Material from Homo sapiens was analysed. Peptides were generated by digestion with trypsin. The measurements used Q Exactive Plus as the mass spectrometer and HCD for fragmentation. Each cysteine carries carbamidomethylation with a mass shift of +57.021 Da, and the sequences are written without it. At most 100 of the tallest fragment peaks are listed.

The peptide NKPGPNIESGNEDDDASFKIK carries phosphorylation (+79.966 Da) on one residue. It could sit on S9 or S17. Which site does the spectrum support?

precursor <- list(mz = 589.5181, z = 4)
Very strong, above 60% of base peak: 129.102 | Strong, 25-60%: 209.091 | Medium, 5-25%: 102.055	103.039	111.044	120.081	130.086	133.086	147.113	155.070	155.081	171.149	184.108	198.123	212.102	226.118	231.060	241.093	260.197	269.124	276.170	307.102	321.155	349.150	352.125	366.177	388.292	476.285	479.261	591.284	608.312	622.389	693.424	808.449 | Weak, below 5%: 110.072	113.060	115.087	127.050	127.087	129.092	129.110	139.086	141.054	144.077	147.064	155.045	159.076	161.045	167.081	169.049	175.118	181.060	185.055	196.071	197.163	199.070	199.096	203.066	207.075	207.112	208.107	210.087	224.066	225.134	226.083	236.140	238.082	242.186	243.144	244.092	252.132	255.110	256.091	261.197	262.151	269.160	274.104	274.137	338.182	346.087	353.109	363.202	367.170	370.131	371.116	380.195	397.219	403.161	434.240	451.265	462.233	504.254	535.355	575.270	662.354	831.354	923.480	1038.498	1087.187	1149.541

Ion(s) y5 at 622.389, y6 at 693.424 and y7 at 808.449: match for S9, no match for S17. The peptide is NKPGPNIES(ph)GNEDDDASFKIK, with the modification on S9.

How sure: 0.99
Matched peaks:
  102.055 imm(E)
  120.081 imm(F)
  129.102 y1-H2O
  130.086 y1-NH3
  147.113 y1
  225.134 b2-H2O
  226.118 b2-NH3
  242.186 y2-H2O
  243.144 b2
  252.132 internal-PGP
  256.091 internal-DAS-H2O
  260.197 y2
  269.124 internal-GPN
  274.104 internal-DAS
  346.087 internal-DDD
  363.202 internal-SFK
  366.177 internal-PGPN
  380.195 b4-NH3
  388.292 y3
  397.219 b4
  434.240 internal-ASFK
  476.285 internal-SFKI
  479.261 internal-PGPNI
  535.355 y4
  575.270 y10-H2O^2+
  591.284 b6-NH3
  608.312 b6
  622.389 y5
  693.424 y6
  808.449 y7
  923.480 y8
  1038.498 y9
  1149.541 y10-H2O